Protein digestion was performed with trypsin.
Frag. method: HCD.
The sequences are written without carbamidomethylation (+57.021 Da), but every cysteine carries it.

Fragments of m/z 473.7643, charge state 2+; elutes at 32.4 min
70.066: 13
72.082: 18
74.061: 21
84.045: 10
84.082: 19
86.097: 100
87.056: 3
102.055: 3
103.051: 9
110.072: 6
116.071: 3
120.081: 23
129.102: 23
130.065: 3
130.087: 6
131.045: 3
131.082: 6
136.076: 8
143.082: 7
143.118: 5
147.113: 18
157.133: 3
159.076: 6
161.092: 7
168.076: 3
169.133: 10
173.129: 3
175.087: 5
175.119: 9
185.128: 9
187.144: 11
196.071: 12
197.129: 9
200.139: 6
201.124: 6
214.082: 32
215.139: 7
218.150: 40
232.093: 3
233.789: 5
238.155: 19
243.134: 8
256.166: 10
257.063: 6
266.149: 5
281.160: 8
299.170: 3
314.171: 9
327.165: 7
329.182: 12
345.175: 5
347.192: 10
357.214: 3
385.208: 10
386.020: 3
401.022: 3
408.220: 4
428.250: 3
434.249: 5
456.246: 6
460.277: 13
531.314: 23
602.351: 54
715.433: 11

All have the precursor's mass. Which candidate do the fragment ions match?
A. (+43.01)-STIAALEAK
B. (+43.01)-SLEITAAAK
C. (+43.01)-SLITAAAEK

A - (+43.01)-STIAALEAK. In terms of matched b and y ions, the counts are 10 for A, 3 for B and 4 for C.

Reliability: confident
What each peak is: y1 = 147.113; y2 = 218.150; y3 = 347.192; y4 = 460.277; y5 = 531.314; y6 = 602.351; y7 = 715.433; b1 = 131.045; b2 = 232.093; b3 = 345.175; y1-H2O = 129.102; y1-NH3 = 130.087; y2-H2O = 200.139; y2-NH3 = 201.124; y3-H2O = 329.182; b2-H2O = 214.082; b3-H2O = 327.165; a1 = 103.051; internal-AA = 143.082; internal-IA-CO = 157.133; internal-IA = 185.128; internal-TI-CO = 187.144; internal-TI-H2O = 197.129; internal-TI = 215.139; internal-LE = 243.134; internal-IAA = 256.166; internal-ALE = 314.171; internal-TIAA = 357.214; internal-AALE = 385.208; T immonium = 74.061; E-H2O immonium = 84.045; K-NH3 immonium = 84.082; L/I immonium = 86.097; E immonium = 102.055